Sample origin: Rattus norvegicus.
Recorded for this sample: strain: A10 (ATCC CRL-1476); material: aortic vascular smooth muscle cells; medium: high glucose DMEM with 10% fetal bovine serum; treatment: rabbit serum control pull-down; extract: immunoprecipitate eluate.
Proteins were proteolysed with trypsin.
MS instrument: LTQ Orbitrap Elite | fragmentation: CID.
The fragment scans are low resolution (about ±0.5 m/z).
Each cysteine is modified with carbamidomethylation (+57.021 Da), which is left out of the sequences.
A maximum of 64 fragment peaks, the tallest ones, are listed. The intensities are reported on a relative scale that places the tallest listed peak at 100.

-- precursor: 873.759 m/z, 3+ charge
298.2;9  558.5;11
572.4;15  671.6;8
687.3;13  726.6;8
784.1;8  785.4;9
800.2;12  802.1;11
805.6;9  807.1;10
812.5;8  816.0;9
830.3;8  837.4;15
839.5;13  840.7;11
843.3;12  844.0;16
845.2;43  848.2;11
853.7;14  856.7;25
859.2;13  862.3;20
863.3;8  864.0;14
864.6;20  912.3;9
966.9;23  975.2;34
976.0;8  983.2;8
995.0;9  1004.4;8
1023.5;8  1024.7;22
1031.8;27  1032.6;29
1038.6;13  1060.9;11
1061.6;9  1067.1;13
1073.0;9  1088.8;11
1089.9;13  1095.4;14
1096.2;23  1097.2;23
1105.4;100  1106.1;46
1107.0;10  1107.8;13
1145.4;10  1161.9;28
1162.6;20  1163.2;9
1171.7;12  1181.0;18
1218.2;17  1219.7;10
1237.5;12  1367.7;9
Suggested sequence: SPLIFLYVVDTCLEEDDLQALK + a potassium ion in place of a proton (+37.956 Da) (site open) 0.90
Annotated peaks: [(572.4, "y5"), (687.3, "y6 +D"), (844.0, "y14++"), (975.2, "y16++ +YV"), (1031.8, "y17++ +L"), (1105.4, "y18++ +F"), (1161.9, "y19++ +I"), (1218.2, "y20++ +L"), (298.2, "b3 +SPL"), (558.5, "b5 +IF"), (671.6, "b6 +L"), (1032.6, "b9 +YVV"), (845.2, "b14++"), (966.9, "b16++ +ED"), (1024.7, "b17++ +D"), (1145.4, "b19++ +LQ"), (1237.5, "b21++ +AL"), (1171.7, "b20-H2O++"), (785.4, "y7-NH3 or y13-H2O++")]